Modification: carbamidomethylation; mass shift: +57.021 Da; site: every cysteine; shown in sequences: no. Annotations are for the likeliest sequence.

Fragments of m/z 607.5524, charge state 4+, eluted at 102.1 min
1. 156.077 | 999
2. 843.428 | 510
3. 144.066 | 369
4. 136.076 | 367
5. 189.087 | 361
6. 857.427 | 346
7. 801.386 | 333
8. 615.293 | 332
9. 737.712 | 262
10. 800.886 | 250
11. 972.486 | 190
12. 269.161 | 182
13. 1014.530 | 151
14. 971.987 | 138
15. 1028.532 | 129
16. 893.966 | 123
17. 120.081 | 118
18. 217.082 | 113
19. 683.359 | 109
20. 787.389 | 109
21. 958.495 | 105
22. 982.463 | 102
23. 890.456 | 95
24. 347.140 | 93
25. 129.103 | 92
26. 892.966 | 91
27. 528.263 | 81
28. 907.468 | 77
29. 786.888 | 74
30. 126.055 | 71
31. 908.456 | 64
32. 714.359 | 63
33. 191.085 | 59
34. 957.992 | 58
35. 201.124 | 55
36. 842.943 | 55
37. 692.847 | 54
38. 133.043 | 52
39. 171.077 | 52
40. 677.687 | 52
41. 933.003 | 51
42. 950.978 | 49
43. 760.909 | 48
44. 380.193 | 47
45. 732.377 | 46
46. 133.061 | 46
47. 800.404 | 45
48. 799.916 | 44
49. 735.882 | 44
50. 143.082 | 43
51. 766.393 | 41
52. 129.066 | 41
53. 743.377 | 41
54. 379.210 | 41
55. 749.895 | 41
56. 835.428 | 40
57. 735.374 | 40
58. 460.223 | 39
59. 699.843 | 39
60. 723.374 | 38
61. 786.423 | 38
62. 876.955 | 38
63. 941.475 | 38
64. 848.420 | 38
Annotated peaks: y1 = 156.08, y2 = 269.16, y4 = 528.26, y5 = 615.29, y6 = 714.36, y12^2+ = 723.37, y17^3+ = 683.36, y18^3+ = 737.71, b2 = 217.08, b8 = 982.46, b11^2+ = 699.84, b13^2+ = 800.89, b14^2+ = 857.43, y3-H2O = 379.21, y3-NH3 = 380.19, b14-H2O^2+ = 848.42, a2 = 189.09, int. SMQ = 347.14, int. SMQL = 460.22, imm F = 120.08, imm Y = 136.08, b13^2+ iso1 = 801.39
Assignment: DTYLRFGEYPRAMLVSMQLH, 0.99
Modified residues: none
Molecular formula: C109H167N29O30S2
Calculated mass: 2426.1875 Da
Precursor mass error: -2.9 ppm
Explained intensity: 55%
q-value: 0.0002
Order not shown by the fragments: D1-T2, L4-E8, Y9-R11, A12-M13, M17-Q18

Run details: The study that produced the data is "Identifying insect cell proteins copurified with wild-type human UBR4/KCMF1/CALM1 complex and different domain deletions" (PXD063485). This one is from Trichoplusia ni. Recorded for this sample: strain: High Five cells; material: purified recombinant human UBR4/KCMF1/CALM1 complex with copurified insect proteins; extract: HisTrap affinity and size-exclusion purification. The enzyme used for digestion was Asp-N. The spectra come from Orbitrap Exploris 480, and fragmentation was by HCD.